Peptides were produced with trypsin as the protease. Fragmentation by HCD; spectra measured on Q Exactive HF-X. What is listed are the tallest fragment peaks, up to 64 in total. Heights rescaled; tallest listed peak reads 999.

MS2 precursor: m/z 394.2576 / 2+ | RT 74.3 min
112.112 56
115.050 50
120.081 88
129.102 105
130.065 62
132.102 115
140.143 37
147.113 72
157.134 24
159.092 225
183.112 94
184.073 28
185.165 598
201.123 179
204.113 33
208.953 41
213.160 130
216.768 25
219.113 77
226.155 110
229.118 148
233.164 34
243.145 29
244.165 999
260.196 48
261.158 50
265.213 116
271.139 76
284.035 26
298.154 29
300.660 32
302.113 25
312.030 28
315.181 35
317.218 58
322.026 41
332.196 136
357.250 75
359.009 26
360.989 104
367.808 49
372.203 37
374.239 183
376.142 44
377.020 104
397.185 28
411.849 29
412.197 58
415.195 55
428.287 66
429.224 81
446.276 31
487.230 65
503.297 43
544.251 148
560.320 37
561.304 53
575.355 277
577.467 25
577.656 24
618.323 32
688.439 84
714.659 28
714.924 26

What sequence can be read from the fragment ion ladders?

Converting the precursor at m/z 394.2576 (2+) to neutral mass gives 786.501 Da.

For the y series, read from the C-terminus and start from water plus a proton (19.018):
y1 147.113: +128.095 = K
y2 244.165: +97.052 = P
y3 357.250: +113.085 = L/I
y4 428.287: +71.037 = A
y5 575.355: +147.068 = F
y6 688.439: +113.084 = L/I
Remaining mass between the last y ion and MH+: 99.07 = V

The matching peptide is VLFAIPK; 786.500 Da is its calculated mass. The steps do not tell L from I, so the letters chosen there are not shown by the ladders.

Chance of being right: 99%
Matched peaks: 120.081 is immonium F, 129.102 is y1-H2O, 147.113 is y1, 185.165 is a2, 213.160 is b2, 219.113 is int FA, 226.155 is y2-H2O, 233.164 is int LF-CO, 244.165 is y2, 261.158 is int LF, 332.196 is int LFA, 357.250 is y3, 428.287 is y4, 575.355 is y5, 688.439 is y6